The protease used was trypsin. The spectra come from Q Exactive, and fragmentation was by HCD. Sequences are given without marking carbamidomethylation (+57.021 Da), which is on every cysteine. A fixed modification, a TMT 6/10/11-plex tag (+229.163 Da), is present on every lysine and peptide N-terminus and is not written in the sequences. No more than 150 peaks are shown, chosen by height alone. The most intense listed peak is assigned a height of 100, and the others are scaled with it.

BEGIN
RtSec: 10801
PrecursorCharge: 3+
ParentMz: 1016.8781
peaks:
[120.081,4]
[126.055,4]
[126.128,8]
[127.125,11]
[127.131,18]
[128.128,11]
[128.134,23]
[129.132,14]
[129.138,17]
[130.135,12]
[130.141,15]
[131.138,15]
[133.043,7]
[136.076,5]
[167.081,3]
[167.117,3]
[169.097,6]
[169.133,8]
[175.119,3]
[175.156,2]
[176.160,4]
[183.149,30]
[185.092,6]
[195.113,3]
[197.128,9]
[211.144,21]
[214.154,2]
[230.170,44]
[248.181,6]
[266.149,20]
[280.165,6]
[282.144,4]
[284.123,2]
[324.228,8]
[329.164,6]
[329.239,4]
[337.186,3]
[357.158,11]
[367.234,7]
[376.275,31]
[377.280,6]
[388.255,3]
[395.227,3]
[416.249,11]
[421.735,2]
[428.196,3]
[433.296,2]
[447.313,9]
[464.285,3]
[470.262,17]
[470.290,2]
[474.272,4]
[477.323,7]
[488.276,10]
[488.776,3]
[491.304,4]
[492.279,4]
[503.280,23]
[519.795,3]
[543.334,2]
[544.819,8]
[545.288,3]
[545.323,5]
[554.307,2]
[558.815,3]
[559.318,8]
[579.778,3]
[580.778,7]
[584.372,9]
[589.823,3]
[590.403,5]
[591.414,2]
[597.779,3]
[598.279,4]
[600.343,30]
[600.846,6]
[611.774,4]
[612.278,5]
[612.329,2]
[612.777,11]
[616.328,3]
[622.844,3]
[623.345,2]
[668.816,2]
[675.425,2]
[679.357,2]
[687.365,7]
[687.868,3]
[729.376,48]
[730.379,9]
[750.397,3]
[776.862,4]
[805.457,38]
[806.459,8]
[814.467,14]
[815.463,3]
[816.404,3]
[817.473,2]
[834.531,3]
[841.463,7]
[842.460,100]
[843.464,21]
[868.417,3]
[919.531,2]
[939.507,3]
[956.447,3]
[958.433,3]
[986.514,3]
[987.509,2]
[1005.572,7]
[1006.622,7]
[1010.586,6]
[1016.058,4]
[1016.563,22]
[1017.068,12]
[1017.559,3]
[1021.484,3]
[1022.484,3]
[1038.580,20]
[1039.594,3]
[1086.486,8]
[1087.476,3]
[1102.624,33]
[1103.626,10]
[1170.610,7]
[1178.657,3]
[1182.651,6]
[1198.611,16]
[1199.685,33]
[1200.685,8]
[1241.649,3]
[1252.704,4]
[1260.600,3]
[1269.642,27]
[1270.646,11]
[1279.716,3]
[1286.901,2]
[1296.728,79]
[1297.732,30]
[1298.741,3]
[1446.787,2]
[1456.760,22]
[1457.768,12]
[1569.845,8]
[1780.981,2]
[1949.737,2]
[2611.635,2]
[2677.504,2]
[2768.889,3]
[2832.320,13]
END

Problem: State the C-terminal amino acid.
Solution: R = arginine.

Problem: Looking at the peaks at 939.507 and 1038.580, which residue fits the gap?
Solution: The step is 99.073; valine (V) has residue mass 99.068 and matches it.

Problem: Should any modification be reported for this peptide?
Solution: No, there is none to report.

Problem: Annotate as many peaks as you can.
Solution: 175.119: y1 +R | 805.457: y7 | 1005.572: y9 +SI | 1102.624: y10 +P | 1199.685: y11 +P | 1296.728: y12 +P | 1456.760: y13 +C | 1569.845: y14 +I | 416.249: b1 +W | 503.280: b2 +S | 729.376: b4 +PE | 842.460: b5 +L | 939.507: b6 +P | 1038.580: b7 +V | 1198.611: b8 +C | 1269.642: b9 +A | 1182.651: y11-NH3 | 388.255: a1 | 814.467: a5 | 1010.586: a7 | 1170.610: a8 | 1241.649: a9 | 167.081: internal SP-H2O | 167.117: internal PP-CO | 169.097: internal AP | 169.133: internal PV-CO | 183.149: internal LP-CO | 185.092: internal SP | 195.113: internal PP | 197.128: internal PV | 211.144: internal LP | 282.144: internal PPS | 324.228: internal PII | 357.158: internal PVC | 395.227: internal PPSI | 428.196: internal PVCA | 492.279: internal PPPSI | 120.081: imm. F | 133.043: imm. C(cam) | 230.170: whole tag | 126.128: reporter ion | 127.125: reporter ion | 127.131: reporter ion | 128.128: reporter ion | 128.134: reporter ion | 129.132: reporter ion | 129.138: reporter ion | 130.135: reporter ion | 130.141: reporter ion | 131.138: reporter ion | 730.379: b4 iso1 | 806.459: y7 iso1 | 843.464: b5 iso1 | 1103.626: y10 iso1 | 1200.685: y11 iso1 | 1270.646: b9 iso1 | 1297.732: y12 iso1 | 1298.741: y12 iso2 | 1457.768: y13 iso1

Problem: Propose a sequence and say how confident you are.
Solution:
  WSPELPVCAPIICPPPSIPTFATLR - confident, 99%